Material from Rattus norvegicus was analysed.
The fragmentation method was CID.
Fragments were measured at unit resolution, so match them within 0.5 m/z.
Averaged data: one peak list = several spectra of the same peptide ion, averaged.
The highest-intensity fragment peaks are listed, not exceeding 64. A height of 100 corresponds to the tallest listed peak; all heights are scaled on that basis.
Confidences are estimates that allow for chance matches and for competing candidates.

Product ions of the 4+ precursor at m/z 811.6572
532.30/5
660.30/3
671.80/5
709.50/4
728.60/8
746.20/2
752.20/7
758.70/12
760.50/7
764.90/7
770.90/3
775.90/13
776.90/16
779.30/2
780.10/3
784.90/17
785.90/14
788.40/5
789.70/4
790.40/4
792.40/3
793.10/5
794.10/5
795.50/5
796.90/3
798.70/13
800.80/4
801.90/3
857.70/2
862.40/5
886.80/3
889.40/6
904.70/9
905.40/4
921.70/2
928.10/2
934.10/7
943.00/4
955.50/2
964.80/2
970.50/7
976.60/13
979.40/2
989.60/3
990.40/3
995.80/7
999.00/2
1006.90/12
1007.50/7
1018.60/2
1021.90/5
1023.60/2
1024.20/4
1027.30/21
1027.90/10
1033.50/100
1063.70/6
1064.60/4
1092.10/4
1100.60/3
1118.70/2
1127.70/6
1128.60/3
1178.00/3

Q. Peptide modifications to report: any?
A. No modifications to list.

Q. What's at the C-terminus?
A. Lysine, K.

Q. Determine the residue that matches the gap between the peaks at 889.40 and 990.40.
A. The step is 101.00; threonine (T) has residue mass 101.05 and matches it.

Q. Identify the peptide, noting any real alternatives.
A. GLPHWPQYDQKEEYLQIGATTQQSQGLK (confidence 0.99)

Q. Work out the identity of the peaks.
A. 532.30 = y(5), 728.60 = b(18)³⁺ or y(14)-NH3²⁺, 889.40 = y(8), 976.60 = b(25)³⁺, 979.40 = b(8), 990.40 = y(9), 1006.90 = b(16)²⁺, 1033.50 = b(27)³⁺, 1100.60 = y(11)-H2O

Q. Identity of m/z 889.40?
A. m/z 889.40 = y(8); the last 8 residues (TQQSQGLK), charge 1+.

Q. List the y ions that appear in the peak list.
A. y5, y8 and y9.

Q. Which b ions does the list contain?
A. b8, b16, b25 and b27.

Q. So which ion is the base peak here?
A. The ion observed at m/z 1033.50 is b(27)³⁺. It represents the first 27 residues (GLPHWPQYDQKEEYLQIGATTQQSQGL), charge 3+.